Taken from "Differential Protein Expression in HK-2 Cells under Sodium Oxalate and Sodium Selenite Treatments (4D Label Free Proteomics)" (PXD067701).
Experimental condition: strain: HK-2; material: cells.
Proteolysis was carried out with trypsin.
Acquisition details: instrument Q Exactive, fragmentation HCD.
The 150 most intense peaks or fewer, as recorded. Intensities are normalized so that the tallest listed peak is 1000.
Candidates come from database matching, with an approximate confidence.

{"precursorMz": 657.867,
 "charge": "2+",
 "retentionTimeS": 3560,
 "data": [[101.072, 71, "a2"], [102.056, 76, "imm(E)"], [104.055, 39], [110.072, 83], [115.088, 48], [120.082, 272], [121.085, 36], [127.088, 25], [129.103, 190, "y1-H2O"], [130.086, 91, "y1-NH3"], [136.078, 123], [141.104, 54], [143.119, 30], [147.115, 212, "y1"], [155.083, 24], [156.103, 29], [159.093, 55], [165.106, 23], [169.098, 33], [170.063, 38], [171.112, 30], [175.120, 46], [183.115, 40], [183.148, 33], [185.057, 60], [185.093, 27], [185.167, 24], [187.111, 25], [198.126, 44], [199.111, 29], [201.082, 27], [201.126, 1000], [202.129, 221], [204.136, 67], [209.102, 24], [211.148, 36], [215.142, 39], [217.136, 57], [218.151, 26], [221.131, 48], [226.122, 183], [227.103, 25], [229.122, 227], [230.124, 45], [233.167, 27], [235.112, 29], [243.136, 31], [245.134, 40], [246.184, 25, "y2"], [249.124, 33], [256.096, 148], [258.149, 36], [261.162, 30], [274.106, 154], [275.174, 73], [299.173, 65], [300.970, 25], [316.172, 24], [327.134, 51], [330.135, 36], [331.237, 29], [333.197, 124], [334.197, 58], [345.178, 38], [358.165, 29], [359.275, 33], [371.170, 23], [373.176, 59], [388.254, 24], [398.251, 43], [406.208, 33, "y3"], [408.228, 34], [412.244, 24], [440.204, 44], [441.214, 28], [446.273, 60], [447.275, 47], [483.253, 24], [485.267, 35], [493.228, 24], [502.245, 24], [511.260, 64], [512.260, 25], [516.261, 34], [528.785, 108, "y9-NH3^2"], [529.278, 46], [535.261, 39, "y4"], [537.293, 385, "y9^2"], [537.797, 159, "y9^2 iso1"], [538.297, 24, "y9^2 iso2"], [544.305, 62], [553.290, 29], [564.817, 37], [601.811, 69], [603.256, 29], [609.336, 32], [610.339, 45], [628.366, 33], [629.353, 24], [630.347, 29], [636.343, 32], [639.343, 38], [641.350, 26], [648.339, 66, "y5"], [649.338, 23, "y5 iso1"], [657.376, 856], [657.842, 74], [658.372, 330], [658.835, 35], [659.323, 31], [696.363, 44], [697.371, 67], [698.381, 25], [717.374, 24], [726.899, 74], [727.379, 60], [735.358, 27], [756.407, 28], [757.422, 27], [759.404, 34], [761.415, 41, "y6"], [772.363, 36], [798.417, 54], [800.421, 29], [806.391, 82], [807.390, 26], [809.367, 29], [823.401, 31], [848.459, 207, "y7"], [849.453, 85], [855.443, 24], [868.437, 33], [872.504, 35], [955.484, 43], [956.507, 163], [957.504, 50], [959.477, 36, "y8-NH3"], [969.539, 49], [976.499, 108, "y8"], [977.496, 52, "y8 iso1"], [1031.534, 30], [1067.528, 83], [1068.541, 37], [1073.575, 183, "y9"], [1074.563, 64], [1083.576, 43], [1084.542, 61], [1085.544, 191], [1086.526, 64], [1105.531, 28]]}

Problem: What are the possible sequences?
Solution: AGIPQSIIEC[+57.0215]VK - 99%

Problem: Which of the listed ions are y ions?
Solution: y1, y2, y3, y4, y5, y6, y7, y8 and y9.

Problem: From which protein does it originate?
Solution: Poly(rC)-binding protein 2 (PCBP2, Q15366), residues 149 to 160.